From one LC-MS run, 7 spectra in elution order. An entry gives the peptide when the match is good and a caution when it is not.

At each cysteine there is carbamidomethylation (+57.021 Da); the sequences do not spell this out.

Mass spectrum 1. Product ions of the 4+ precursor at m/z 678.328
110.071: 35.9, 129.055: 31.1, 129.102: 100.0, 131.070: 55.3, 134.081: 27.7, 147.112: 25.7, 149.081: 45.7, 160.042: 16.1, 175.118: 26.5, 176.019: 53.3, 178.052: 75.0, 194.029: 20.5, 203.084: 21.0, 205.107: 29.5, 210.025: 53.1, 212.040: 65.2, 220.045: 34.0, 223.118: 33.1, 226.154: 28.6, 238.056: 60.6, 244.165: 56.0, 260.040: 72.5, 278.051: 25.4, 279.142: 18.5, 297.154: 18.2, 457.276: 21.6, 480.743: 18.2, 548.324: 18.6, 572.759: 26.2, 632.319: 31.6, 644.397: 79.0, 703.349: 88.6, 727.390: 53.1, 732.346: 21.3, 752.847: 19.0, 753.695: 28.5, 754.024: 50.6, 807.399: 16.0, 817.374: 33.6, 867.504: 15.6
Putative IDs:
1. MASPKPVEVHEETAQDQERPSSRT with an M+1 precursor, probability 90%
Explained peaks: 110.07 (immonium H) | 203.08 (b2) | 480.74 (y8++) | 732.35 (y19+++) | 752.85 (y13++) | 754.02 (b20+++) | 807.40 (y21+++) | 817.37 (y14++)

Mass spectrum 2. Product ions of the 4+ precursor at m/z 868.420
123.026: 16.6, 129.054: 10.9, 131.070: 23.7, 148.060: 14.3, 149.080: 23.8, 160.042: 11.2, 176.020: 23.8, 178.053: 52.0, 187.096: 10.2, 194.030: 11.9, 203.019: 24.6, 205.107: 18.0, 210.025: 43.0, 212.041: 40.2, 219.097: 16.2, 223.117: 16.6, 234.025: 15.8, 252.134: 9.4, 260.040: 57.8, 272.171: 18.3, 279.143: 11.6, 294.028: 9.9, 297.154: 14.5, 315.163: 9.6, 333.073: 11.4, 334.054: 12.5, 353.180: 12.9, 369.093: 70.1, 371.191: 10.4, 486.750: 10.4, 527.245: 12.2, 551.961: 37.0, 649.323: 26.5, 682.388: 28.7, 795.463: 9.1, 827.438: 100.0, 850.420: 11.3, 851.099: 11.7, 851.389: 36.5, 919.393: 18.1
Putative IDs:
1. SRPLNAVSQDGKETKAGEAPTENPAPATEQSSAE with an M+3 precursor, probability 50%
2. something else, probability 50%
Explained peaks: 148.06 (y1) | 219.10 (y2) | 850.42 (b25+++) | 919.39 (y9)

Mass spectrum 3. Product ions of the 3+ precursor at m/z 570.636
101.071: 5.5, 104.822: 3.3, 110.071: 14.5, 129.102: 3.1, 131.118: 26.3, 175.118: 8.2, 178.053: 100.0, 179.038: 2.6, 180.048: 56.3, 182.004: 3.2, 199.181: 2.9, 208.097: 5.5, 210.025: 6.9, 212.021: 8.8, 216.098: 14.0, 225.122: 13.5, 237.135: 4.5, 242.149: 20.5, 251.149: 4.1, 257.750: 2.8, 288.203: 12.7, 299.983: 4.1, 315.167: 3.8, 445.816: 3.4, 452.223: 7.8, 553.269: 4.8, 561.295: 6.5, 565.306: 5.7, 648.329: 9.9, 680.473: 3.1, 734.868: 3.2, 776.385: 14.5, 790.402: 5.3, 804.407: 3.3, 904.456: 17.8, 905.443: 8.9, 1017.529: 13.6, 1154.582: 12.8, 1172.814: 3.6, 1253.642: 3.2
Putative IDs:
1. IQSQVHLQQSGSELR, probability 99%
Explained peaks: 101.07 (immonium Q) | 110.07 (immonium H) | 175.12 (y1) | 225.12 (b2-NH3) | 242.15 (b2) | 288.20 (y2) | 315.17 (int(SQV)) | 452.22 (int(SQVH)) | 561.30 (y5) | 648.33 (y6) | 734.87 (y13++) | 776.39 (y7) | 790.40 (y14-NH3++) | 904.46 (y8) | 1017.53 (y9) | 1154.58 (y10) | 1253.64 (y11)

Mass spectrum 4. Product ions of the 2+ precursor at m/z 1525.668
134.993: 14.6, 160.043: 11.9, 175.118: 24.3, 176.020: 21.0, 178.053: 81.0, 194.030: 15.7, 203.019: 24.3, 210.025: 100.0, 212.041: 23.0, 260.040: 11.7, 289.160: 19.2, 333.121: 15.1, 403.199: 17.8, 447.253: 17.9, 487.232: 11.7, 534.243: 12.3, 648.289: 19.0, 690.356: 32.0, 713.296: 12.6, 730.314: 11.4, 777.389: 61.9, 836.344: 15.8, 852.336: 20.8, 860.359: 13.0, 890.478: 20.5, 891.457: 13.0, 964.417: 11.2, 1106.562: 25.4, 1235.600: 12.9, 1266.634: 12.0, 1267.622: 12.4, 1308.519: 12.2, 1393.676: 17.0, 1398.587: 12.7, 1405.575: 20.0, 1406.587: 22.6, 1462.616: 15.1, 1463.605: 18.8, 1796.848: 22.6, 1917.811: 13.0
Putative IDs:
1. GAINMGDAFSPAPAGTQGPPPMM[+15.9949]GMNMNNR with an M+2 precursor, probability 40%
2. GAINMGDAFSPAPAGTQGPPPM[+15.9949]MGMNMNNR with an M+2 precursor, probability 40%
3. GAINMGDAFSPAPAGTQGPPPMMGM[+15.9949]NMNNR with an M+2 precursor, probability 10%
4. something else, probability 10%
Positional isomers that this scan does not fully resolve.
Explained peaks for the leading candidate: 175.12 (y1) | 289.16 (y2) | 403.20 (y3) | 487.23 (b5) | 534.24 (y4) | 648.29 (y5) | 713.30 (b8-NH3) | 730.31 (b8) | 836.34 (y7) | 860.36 (b9-NH3) | 964.42 (b10) | 1308.52 (y11) | 1405.58 (y12) | 1406.59 (y12 isotope) | 1462.62 (y13)

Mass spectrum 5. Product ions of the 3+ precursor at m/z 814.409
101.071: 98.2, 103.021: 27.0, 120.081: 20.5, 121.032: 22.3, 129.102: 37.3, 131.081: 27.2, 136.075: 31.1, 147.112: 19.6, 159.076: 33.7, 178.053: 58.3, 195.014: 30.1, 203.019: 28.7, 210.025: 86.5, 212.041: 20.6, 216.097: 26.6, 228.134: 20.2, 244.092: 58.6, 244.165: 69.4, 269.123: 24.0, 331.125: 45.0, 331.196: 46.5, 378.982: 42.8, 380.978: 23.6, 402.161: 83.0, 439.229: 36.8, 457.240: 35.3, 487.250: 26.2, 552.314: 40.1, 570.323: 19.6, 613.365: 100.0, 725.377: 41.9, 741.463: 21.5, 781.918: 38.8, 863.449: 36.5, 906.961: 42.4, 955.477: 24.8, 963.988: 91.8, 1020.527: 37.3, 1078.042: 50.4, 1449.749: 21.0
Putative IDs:
1. ASQDINSYLSW[+31.9898]FQQKPGKSPK, probability 85%
2. something else, probability 15%
Explained peaks: 101.07 (immonium Q) | 120.08 (immonium F) | 129.10 (y1-H2O) | 131.08 (a2) | 136.08 (immonium Y) | 147.11 (y1) | 159.08 (b2) | 216.10 (int(SQ)) | 228.13 (int(IN)) | 244.09 (int(QD)) | 244.17 (y2) | 269.12 (b3-H2O) | 331.13 (int(SQD)) | 331.20 (y3) | 402.16 (b4) | 613.37 (y6) | 725.38 (y12++) | 741.46 (y7) | 781.92 (y13++) | 863.45 (y14++) | 906.96 (y15++) | 955.48 (y16-NH3++) | 963.99 (y16++) | 1020.53 (y17++) | 1078.04 (y18++) | 1449.75 (y12)

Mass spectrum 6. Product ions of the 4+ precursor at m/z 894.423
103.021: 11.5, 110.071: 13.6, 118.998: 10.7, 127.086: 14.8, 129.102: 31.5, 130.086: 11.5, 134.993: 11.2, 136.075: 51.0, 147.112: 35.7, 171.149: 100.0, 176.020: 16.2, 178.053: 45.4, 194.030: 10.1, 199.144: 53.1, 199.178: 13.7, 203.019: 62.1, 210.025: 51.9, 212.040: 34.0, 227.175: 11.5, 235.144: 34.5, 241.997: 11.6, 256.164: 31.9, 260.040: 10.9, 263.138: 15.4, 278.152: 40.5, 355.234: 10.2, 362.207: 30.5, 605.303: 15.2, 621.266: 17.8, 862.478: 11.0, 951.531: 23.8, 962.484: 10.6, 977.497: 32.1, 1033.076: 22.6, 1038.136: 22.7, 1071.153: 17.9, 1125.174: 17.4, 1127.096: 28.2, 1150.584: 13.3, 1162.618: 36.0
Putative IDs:
1. VVYVENDIQHLQDLSHFPDRGSENGTPMDMK with an M+3 precursor, probability 55%
2. something else, probability 45%
Explained peaks: 110.07 (immonium H) | 129.10 (y1-H2O) | 130.09 (y1-NH3) | 136.08 (immonium Y) | 147.11 (y1) | 171.15 (a2) | 199.14 (b2) | 278.15 (y2) | 362.21 (b3) | 621.27 (y5) | 1125.17 (y29+++)

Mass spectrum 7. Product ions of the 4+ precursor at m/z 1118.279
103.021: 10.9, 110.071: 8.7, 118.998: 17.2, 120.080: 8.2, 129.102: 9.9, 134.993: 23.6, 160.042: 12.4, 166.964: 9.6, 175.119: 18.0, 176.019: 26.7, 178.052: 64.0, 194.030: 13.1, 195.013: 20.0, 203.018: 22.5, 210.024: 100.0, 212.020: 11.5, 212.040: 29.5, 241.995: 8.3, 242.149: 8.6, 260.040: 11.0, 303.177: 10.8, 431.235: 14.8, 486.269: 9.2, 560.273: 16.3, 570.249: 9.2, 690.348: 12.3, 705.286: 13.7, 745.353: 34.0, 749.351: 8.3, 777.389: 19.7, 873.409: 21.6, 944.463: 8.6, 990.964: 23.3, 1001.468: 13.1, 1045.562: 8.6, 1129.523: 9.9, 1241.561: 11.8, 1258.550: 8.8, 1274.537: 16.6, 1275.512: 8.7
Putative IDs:
1. LQSSECPGSQEAPFLQSLEELGTPLGAQQQEQQQGQEQQR with an M+1 precursor, probability 85%
2. something else, probability 15%
Explained peaks: 120.08 (immonium F) | 175.12 (y1) | 242.15 (b2) | 303.18 (y2) | 431.24 (y3) | 486.27 (int(PFLQ)) | 560.27 (y4) | 570.25 (int(PGSQEA)) | 705.29 (b6) | 745.35 (y6) | 749.35 (y12-NH3++) | 873.41 (y7) | 990.96 (y17++) | 1001.47 (y8) | 1129.52 (y9) | 1241.56 (y10-NH3) | 1258.55 (y10) | 1274.54 (b12)

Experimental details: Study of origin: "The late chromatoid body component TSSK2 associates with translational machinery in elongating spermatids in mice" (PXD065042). Taxonomy: Mus musculus. The digest was prepared with trypsin. Spectra were recorded on Q Exactive HF using HCD fragmentation.